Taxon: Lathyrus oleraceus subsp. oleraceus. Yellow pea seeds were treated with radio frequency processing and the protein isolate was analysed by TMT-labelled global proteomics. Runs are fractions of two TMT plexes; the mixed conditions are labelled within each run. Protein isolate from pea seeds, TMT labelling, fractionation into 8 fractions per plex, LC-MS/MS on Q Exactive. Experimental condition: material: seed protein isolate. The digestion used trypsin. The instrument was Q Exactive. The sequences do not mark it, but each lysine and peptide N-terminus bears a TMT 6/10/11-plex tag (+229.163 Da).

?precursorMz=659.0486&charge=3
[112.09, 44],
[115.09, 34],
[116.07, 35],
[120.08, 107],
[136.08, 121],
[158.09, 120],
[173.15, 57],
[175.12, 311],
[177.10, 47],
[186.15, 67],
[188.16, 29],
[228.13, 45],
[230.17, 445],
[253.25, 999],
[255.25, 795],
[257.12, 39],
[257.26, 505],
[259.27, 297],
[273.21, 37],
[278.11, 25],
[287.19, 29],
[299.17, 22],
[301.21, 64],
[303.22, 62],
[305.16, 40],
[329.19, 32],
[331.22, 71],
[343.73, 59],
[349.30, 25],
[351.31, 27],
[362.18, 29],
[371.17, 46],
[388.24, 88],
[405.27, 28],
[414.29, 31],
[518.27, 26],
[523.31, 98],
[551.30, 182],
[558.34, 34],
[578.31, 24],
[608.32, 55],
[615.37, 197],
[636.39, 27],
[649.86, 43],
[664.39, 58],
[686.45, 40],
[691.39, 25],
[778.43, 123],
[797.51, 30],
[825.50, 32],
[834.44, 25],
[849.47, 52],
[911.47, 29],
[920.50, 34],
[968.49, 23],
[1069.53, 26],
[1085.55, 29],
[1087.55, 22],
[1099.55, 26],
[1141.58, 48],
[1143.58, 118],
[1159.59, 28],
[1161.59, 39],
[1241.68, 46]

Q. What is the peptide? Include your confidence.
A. AISGGPIYVSDKPGR
Certainty: 0.99

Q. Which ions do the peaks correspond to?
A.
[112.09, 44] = immonium R-17,
[115.09, 34] = ?,
[116.07, 35] = ?,
[120.08, 107] = ?,
[136.08, 121] = immonium Y,
[158.09, 120] = y_1-17,
[173.15, 57] = ?,
[175.12, 311] = y_1,
[177.10, 47] = ?,
[186.15, 67] = ?,
[188.16, 29] = ?,
[228.13, 45] = ?,
[230.17, 445] = cleaved tag,
[253.25, 999] = ?,
[255.25, 795] = ?,
[257.12, 39] = ?,
[257.26, 505] = ?,
[259.27, 297] = ?,
[273.21, 37] = a_1,
[278.11, 25] = ?,
[287.19, 29] = ?,
[299.17, 22] = ?,
[301.21, 64] = b_1,
[303.22, 62] = ?,
[305.16, 40] = ?,
[329.19, 32] = y_3,
[331.22, 71] = ?,
[343.73, 59] = y_4^2+,
[349.30, 25] = ?,
[351.31, 27] = ?,
[362.18, 29] = ?,
[371.17, 46] = ?,
[388.24, 88] = ?,
[405.27, 28] = ?,
[414.29, 31] = b_2,
[518.27, 26] = ?,
[523.31, 98] = ?,
[551.30, 182] = ?,
[558.34, 34] = b_4,
[578.31, 24] = ?,
[608.32, 55] = ?,
[615.37, 197] = b_5,
[636.39, 27] = ?,
[649.86, 43] = ?,
[664.39, 58] = ?,
[686.45, 40] = y_4,
[691.39, 25] = ?,
[778.43, 123] = ?,
[797.51, 30] = a_7,
[825.50, 32] = b_7,
[834.44, 25] = ?,
[849.47, 52] = ?,
[911.47, 29] = ?,
[920.50, 34] = ?,
[968.49, 23] = ?,
[1069.53, 26] = ?,
[1085.55, 29] = ?,
[1087.55, 22] = ?,
[1099.55, 26] = ?,
[1141.58, 48] = ?,
[1143.58, 118] = ?,
[1159.59, 28] = ?,
[1161.59, 39] = ?,
[1241.68, 46] = ?

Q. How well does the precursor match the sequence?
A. Calculation gives m/z 659.0507, hence an error of -3.3 ppm.